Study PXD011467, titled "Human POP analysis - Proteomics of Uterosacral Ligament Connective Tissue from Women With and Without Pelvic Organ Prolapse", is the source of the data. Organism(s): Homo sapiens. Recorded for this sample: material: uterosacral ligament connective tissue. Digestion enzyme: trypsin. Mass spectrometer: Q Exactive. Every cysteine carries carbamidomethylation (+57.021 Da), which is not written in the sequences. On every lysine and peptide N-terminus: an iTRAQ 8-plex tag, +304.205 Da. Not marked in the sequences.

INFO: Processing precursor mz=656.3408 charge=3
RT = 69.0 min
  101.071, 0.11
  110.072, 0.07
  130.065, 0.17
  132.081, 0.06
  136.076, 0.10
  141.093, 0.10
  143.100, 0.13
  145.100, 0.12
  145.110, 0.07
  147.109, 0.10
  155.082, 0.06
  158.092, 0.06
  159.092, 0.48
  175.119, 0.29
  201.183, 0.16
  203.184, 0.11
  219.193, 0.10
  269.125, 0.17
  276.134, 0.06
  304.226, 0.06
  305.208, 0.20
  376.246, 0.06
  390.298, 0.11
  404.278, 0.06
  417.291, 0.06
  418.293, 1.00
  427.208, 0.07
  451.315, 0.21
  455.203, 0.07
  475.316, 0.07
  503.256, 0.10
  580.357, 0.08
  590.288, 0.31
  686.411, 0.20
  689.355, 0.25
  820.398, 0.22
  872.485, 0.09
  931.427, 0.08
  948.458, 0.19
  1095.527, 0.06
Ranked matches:
#1 IPGNWFQMVSAQER [0.99]
Modifications: only the fixed ones | Chemical formula: C81[13C]7H135N24[15N]O24S | Precursor mass error: -1.6 ppm | Intensity explained: 64% | Measured neutral mass: 1966.001 Da
Annotation: 101.071 Imm-Q; 155.082 int(PG); 158.092 y1-17; 159.092 Imm-W; 175.119 y1; 269.125 int(PGN); 276.134 int(FQ); 390.298 a1; 418.293 b1; 455.203 int(PGNW); 503.256 y4; 590.288 y5; 686.411 b4; 689.355 y6; 820.398 y7; 872.485 b5; 931.427 y8-17; 948.458 y8; 1095.527 y9